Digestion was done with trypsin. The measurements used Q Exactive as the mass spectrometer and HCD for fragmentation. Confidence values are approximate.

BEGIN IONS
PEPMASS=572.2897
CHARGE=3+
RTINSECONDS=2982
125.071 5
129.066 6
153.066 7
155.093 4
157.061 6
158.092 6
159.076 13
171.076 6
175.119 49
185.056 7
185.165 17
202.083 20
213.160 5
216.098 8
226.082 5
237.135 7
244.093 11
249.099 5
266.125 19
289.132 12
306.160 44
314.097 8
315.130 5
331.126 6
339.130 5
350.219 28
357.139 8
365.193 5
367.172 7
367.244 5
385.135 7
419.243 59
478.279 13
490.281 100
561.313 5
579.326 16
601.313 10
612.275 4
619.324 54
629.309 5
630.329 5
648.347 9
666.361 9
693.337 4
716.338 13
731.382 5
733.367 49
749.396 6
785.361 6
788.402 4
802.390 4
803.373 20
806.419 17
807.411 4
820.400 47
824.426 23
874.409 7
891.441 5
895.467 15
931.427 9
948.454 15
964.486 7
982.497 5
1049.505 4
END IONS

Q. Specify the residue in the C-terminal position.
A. R (arginine).

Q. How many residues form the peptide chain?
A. It has 16 residues.

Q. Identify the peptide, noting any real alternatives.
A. IVHQTSTGASNEALMR
Confidence: 99%

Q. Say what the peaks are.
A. y1 +R 175.119; y2 +M 306.160; y3 +L 419.243; y4 +A 490.281; y5 +E 619.324; y6 +N 733.367; y7 +S 820.400; y8 +A 891.441; y9 +G 948.454; y10 +T 1049.505; b2 +IV 213.160; b3 +H 350.219; b4 +Q 478.279; b5 +T 579.326; b6 +S 666.361; b8 +TG 824.426; b9 +A 895.467; b10 +S 982.497; y1-NH3 158.092; y2-NH3 289.132; y5-H2O 601.313; y6-NH3 716.338; y7-H2O 802.390; y7-NH3 803.373; y8-NH3 874.409; y9-NH3 931.427; b5-H2O 561.313; b6-H2O 648.347; b7-H2O 749.396; b8-H2O 806.419; b10-H2O 964.486; a2 185.165; int GA 129.066; int TG 159.076; int SN 202.083; int GAS 216.098; int NE-H2O 226.082; int VH 237.135; int NE 244.093; int HQ 266.125; int NEA 315.130; int SNE 331.126; int VHQ 365.193; int HQT 367.172

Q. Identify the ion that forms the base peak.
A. m/z 490.281 represents y4, namely the last 4 residues (ALMR), charge 1+.

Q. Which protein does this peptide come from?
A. Uncharacterized protein (LtaPh_0200400, A0A640K8F8, Leishmania tarentolae), residues 111 to 126.

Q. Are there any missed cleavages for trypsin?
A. It has none.

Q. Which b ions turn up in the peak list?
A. b2, b3, b4, b5, b6, b8, b9 and b10.